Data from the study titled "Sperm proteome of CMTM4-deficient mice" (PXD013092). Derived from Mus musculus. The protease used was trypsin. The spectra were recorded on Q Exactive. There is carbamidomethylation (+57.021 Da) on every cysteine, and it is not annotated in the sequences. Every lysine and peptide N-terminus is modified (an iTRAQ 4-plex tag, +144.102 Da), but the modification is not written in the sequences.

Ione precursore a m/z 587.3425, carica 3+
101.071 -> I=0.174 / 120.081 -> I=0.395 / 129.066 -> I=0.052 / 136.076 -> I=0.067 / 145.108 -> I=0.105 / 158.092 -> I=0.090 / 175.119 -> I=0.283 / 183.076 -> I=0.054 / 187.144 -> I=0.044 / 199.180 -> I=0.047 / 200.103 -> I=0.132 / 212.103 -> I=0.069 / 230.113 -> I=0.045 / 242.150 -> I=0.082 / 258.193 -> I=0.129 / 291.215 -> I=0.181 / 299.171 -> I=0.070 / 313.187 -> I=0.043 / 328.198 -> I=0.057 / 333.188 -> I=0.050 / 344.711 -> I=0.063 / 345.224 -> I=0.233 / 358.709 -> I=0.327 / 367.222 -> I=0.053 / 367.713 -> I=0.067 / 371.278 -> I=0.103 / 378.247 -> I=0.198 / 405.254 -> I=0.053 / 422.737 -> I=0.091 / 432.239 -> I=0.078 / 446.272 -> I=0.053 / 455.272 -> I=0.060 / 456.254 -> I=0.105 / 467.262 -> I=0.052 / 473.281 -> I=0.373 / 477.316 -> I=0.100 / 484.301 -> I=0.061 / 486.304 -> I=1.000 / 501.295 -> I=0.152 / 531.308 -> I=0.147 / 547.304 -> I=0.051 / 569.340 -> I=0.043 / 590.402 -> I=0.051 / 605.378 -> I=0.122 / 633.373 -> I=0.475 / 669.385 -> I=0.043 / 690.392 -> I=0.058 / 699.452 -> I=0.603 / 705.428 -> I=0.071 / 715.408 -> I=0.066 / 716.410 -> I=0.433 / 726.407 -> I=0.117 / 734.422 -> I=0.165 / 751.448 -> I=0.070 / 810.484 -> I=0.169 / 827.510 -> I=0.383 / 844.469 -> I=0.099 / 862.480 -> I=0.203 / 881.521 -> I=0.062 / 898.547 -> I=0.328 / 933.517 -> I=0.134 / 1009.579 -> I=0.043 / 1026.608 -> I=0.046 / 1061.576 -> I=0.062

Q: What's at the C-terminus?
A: Residue: arginine (R).

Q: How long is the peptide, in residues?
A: It contains 14 residues.

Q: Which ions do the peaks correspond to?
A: 175.119 y1 +R; 345.224 y3 +GL; 473.281 y4 +Q; 699.452 y6 +LL; 827.510 y7 +Q; 898.547 y8 +A; 1026.608 y9 +Q; 258.193 b1 +L; 371.278 b2 +L; 486.304 b3 +D; 633.373 b4 +F; 734.422 b5 +T; 862.480 b6 +Q; 933.517 b7 +A; 1061.576 b8 +Q; 158.092 y1-NH3; 328.198 y3-NH3; 455.272 y4-H2O; 456.254 y4-NH3; 569.340 y5-NH3; 810.484 y7-NH3; 881.521 y8-NH3; 1009.579 y9-NH3; 716.410 b5-H2O; 844.469 b6-H2O; 605.378 a4; 200.103 internal-QA; 212.103 internal-TQ-H2O; 230.113 internal-TQ; 242.150 internal-QL; 299.171 internal-LQG; 313.187 internal-AQL; 101.071 imm(Q); 120.081 imm(F); 145.108 intact tag

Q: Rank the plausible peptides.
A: LLDFTQAQLLQGLR [99%]

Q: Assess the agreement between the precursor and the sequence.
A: Taking 587.3444 as the calculated m/z, the error equals -3.3 ppm.